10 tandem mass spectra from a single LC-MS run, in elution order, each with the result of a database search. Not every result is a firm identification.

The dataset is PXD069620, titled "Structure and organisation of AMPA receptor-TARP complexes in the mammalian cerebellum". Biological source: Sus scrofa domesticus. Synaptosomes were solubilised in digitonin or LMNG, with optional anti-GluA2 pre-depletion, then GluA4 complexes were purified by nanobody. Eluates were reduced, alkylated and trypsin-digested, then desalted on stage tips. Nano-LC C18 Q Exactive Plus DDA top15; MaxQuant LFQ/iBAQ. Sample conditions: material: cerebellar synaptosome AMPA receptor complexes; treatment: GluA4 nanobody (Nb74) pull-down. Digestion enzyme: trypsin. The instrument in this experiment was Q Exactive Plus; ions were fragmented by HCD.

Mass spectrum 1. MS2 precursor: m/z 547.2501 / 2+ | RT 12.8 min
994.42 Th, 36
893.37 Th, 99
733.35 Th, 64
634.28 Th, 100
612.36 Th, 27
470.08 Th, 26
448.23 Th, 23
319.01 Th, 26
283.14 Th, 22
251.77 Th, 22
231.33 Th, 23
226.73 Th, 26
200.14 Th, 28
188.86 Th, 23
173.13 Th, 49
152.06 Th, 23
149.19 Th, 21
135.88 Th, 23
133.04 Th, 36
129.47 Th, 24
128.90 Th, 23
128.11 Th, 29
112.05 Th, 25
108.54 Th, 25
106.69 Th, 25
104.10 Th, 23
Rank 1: VTC[+57.0215]VDQSER, 0.90
Theoretical neutral mass: 1092.4870 Da
Share of listed intensity explained: 44%
Bonds covered: 4 of 8
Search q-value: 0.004
Residues the ladder does not order: D5-R9
Fragment matches: 634.28 [y5], 733.35 [y6], 893.37 [y7], 994.42 [y8], 173.13 [a2], 133.04 [imm. C(cam)]

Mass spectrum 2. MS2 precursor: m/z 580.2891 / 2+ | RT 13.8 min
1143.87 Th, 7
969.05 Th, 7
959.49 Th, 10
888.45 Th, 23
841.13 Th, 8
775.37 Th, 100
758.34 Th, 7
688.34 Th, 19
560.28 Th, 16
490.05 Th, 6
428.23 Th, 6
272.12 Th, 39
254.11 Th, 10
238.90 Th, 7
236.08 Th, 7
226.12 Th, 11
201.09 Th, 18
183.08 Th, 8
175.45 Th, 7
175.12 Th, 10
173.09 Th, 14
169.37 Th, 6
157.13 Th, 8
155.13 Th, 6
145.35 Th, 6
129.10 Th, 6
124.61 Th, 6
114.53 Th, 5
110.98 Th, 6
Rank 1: EAALSQEQQR, 0.99
Theoretical neutral mass: 1158.5629 Da
Share of listed intensity explained: 70%
Bonds covered: 6 of 9
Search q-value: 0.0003
Residues the ladder does not order: E1-A2, E7-Q9
Fragment matches: 175.12 [y1], 560.28 [y4], 688.34 [y5], 775.37 [y6], 888.45 [y7], 959.49 [y8], 201.09 [b2], 272.12 [b3], 758.34 [y6-NH3], 183.08 [b2-H2O], 254.11 [b3-H2O], 173.09 [a2]

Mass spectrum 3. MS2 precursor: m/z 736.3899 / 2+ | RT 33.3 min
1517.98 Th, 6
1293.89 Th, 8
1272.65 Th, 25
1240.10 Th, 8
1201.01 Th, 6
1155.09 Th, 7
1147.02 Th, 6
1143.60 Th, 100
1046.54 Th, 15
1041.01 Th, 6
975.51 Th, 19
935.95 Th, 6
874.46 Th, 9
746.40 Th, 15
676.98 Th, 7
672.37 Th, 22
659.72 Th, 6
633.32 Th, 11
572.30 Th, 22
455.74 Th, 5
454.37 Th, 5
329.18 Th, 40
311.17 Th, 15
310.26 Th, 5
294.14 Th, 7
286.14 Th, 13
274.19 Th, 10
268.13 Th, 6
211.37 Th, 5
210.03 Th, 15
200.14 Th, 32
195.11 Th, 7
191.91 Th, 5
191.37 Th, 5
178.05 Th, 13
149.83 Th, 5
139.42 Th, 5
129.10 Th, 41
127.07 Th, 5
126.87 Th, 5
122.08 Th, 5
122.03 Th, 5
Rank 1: AKEPATQITEEVR, 0.99
Theoretical neutral mass: 1470.7678 Da
Share of listed intensity explained: 56%
Bonds covered: 8 of 12
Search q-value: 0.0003
Residues the ladder does not order: A1-K2, T9-E11, V12-R13
Fragment matches: 274.19 [y2], 633.32 [y5], 746.40 [y6], 874.46 [y7], 975.51 [y8], 1046.54 [y9], 1143.60 [y10], 572.30 [y10²⁺], 1272.65 [y11], 200.14 [b2], 329.18 [b3], 311.17 [b3-H2O]

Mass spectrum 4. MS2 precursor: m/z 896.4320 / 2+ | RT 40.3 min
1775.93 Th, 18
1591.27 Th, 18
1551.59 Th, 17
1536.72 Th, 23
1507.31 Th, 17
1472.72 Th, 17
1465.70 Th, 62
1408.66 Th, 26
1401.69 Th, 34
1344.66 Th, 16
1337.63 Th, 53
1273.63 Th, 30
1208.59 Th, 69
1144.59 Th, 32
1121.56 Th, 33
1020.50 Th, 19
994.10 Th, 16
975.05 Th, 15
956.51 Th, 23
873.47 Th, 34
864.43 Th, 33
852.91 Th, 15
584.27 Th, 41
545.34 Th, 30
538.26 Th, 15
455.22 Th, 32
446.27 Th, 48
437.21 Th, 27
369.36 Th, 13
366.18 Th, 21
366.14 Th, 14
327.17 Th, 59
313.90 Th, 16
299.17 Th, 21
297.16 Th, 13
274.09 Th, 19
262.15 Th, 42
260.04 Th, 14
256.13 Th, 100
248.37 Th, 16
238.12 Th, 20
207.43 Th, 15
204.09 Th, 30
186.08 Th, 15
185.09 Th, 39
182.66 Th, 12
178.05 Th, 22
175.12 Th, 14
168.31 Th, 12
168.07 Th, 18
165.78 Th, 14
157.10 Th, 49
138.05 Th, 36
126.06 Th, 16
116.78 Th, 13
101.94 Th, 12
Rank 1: SPAAGAESTM[+15.9949]AEQVALSR, 0.99
Theoretical neutral mass: 1790.8469 Da
Share of listed intensity explained: 72%
Bonds covered: 14 of 17
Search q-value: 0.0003
Residues the ladder does not order: A11-Q13, A15-L16
Fragment matches: 175.12 [y1], 262.15 [y2], 446.27 [y4], 545.34 [y5], 873.47 [y8], 1020.50 [y9], 1121.56 [y10], 1208.59 [y11], 1337.63 [y12], 1408.66 [y13], 1465.70 [y14], 1536.72 [y15], 852.91 [y17²⁺], 185.09 [b2], 256.13 [b3], 327.17 [b4], 455.22 [b6], 584.27 [b7], 956.51 [y9-CH4SO], 1144.59 [y11-CH4SO], 1273.63 [y12-CH4SO], 1344.66 [y13-CH4SO], 1401.69 [y14-CH4SO], 1472.72 [y15-CH4SO], 238.12 [b3-H2O], 366.18 [b5-H2O], 437.21 [b6-H2O], 157.10 [a2], 299.17 [a4], 864.43 [parent-CH4SO²⁺], 297.16 [internal PAAG]

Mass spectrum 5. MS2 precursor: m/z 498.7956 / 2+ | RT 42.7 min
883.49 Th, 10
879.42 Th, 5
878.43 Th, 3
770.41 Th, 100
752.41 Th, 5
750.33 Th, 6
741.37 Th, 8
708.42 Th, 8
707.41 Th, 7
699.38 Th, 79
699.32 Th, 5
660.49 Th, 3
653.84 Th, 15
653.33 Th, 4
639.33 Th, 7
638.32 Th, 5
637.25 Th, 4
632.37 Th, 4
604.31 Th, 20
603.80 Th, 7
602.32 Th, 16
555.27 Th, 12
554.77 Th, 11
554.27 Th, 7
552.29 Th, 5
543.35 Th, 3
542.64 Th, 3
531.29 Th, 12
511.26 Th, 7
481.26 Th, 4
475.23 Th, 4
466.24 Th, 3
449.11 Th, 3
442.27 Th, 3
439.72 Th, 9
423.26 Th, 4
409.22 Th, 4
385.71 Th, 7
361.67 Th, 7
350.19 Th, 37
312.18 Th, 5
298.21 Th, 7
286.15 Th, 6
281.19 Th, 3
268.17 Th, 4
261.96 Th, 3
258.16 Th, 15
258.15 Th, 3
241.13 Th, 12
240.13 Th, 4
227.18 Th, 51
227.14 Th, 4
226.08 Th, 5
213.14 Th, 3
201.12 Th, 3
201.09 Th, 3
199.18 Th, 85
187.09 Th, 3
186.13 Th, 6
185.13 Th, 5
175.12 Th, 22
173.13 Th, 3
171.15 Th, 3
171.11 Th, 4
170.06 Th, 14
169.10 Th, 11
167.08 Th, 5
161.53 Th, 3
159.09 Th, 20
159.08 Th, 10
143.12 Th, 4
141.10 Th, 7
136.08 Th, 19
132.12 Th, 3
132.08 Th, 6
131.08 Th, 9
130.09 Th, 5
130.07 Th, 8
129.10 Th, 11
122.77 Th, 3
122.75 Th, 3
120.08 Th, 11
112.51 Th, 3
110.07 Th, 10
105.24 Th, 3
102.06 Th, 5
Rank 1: IIAPANLER, 0.90
Theoretical neutral mass: 995.5764 Da
Share of listed intensity explained: 51%
Bonds covered: 6 of 8
Residues the ladder does not order: N6-E8
Fragment matches: 175.12 [y1], 531.29 [y4], 602.32 [y5], 699.38 [y6], 350.19 [y6²⁺], 770.41 [y7], 385.71 [y7²⁺], 883.49 [y8], 227.18 [b2], 298.21 [b3], 752.41 [y7-H2O], 199.18 [a2], 141.10 [internal AP-CO], 169.10 [internal AP], 185.13 [internal IA], 240.13 [internal APA], 102.06 [imm. E]

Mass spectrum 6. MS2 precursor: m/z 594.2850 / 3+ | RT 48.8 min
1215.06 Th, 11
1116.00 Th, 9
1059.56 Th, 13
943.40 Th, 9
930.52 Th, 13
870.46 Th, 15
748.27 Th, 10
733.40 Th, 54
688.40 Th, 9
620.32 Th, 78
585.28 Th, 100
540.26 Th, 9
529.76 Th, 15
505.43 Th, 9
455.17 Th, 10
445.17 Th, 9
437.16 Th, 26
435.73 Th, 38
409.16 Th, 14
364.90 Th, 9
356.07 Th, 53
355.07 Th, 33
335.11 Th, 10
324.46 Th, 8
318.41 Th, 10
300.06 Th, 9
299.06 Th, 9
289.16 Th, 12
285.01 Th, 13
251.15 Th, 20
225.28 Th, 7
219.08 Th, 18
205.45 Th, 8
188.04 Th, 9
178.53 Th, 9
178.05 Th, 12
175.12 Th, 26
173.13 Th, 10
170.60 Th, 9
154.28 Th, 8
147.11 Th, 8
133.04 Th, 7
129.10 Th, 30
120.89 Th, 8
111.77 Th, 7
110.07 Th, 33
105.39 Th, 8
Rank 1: no peptide assigned

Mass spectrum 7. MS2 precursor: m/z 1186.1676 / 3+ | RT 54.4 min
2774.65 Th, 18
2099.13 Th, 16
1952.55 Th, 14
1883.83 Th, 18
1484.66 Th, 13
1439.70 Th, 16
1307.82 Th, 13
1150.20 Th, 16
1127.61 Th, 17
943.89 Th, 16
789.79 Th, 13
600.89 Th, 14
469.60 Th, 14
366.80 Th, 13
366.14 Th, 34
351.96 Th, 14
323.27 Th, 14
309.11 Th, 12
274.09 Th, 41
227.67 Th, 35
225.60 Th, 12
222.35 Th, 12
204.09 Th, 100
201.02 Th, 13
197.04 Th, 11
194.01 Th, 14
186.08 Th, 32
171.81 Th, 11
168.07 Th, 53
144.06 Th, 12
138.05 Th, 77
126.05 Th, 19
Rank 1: unassigned

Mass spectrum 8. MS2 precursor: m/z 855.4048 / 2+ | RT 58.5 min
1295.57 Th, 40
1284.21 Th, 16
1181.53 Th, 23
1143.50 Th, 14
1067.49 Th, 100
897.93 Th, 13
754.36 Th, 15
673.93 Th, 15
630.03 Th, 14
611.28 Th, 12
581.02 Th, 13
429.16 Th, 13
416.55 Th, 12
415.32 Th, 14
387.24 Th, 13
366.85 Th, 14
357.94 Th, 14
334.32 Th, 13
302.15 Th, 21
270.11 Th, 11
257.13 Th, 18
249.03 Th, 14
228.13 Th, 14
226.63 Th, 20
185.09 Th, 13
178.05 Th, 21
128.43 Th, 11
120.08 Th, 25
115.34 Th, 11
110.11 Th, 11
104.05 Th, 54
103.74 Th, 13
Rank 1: IGMINNPSEDISYEK, 0.90
Theoretical neutral mass: 1708.7978 Da
Share of listed intensity explained: 47%
Bonds covered: 5 of 14
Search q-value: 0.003
Residues the ladder does not order: I1-M3, P7-E9, D10-K15
Fragment matches: 754.36 [y6], 1067.49 [y9], 1181.53 [y10], 1295.57 [y11], 302.15 [b3], 185.09 [internal PS], 228.13 [internal IN], 429.16 [internal PSED], 104.05 [imm. M]

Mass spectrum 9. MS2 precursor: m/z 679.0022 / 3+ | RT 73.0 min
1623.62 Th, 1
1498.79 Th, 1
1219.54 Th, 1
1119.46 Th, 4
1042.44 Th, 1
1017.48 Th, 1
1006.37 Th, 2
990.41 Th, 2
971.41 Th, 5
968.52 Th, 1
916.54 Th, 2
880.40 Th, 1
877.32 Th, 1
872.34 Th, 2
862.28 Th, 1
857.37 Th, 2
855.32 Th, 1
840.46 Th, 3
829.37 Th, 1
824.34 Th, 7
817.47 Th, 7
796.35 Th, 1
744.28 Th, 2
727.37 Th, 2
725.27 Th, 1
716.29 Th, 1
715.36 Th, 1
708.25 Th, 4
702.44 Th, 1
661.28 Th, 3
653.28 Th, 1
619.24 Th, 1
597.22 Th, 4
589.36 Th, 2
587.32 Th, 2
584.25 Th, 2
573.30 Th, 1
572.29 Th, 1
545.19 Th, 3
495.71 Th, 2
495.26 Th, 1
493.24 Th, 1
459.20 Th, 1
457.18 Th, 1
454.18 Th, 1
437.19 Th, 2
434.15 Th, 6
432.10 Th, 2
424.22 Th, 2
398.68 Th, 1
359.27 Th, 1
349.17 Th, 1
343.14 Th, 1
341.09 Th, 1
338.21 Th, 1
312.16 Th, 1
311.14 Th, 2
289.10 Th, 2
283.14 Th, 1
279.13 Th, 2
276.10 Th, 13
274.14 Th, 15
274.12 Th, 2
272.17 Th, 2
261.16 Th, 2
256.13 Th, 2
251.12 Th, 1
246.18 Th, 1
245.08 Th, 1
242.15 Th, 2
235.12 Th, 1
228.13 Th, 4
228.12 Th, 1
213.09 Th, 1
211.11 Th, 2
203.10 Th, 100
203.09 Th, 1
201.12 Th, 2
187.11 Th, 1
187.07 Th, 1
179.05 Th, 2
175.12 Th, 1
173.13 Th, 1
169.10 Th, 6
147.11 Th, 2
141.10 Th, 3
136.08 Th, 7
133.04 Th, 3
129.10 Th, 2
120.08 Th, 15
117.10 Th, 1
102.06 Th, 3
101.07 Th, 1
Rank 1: IPHFGYC[+57.0215]DEVDLTELVK, 0.95
Theoretical neutral mass: 2033.9768 Da
Share of listed intensity explained: 18%
Bonds covered: 9 of 16
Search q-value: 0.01
Residues the ladder does not order: I1-Y6, C7-D8, T13-E14
Fragment matches: 147.11 [y1], 246.18 [y2], 359.27 [y3], 589.36 [y5], 702.44 [y6], 817.47 [y7], 916.54 [y8], 715.36 [b6], 990.41 [b8], 495.71 [b8²⁺], 1119.46 [b9], 129.10 [y1-H2O], 572.29 [y10-NH3²⁺], 349.17 [b6-H2O²⁺], 857.37 [b7-H2O], 102.06 [imm. E], 120.08 [imm. F], 133.04 [imm. C(cam)], 136.08 [imm. Y]

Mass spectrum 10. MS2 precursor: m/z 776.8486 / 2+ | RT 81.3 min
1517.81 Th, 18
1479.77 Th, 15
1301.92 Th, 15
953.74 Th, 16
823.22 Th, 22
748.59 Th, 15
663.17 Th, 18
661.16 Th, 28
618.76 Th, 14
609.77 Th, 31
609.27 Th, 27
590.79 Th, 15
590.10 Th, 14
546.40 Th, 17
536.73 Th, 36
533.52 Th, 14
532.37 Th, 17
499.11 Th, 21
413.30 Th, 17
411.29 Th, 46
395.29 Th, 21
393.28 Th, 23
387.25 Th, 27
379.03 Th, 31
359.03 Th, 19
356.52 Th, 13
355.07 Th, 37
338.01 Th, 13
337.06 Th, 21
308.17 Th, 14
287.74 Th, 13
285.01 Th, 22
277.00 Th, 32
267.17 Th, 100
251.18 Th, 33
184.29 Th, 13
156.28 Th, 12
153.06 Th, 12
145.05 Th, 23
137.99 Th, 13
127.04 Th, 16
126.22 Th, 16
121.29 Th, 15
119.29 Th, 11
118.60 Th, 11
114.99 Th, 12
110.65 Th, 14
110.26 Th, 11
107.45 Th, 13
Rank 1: unknown